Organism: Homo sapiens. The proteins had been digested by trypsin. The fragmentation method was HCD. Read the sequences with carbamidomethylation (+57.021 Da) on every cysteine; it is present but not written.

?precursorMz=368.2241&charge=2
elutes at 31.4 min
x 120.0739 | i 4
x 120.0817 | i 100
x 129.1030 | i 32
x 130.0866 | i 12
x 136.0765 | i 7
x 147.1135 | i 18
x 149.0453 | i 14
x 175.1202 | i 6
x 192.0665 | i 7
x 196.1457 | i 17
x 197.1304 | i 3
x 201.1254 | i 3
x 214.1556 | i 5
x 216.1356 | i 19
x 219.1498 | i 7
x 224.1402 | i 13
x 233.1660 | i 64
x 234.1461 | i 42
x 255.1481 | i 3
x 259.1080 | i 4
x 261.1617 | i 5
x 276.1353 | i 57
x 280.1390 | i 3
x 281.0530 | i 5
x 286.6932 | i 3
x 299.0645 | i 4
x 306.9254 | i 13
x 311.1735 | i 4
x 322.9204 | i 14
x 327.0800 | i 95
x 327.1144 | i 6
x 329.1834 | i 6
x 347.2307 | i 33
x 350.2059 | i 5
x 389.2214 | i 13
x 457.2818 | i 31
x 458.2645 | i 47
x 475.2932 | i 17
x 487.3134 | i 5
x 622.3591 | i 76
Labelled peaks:
* 147.1135 = y1 +K
* 234.1461 = y2 +S
* 347.2307 = y3 +I
* 475.2932 = y4 +Q
* 622.3591 = y5 +F
* 261.1617 = b2 +IF
* 389.2214 = b3 +Q
* 129.1030 = y1-H2O
* 130.0866 = y1-NH3
* 216.1356 = y2-H2O
* 457.2818 = y4-H2O
* 458.2645 = y4-NH3
* 233.1660 = a2
* 201.1254 = internal-IS
* 276.1353 = internal-FQ
* 311.1735 = internal-QIS-H2O
* 329.1834 = internal-QIS
* 120.0817 = imm F
Call: IFQISK (confidence 95%)
Mods: none
Chemical formula: C35H58N8O9
Monoisotopic mass: 734.4327 Da
Error: +1.3 ppm
Share of listed intensity explained: 70%
Order taken from the database: none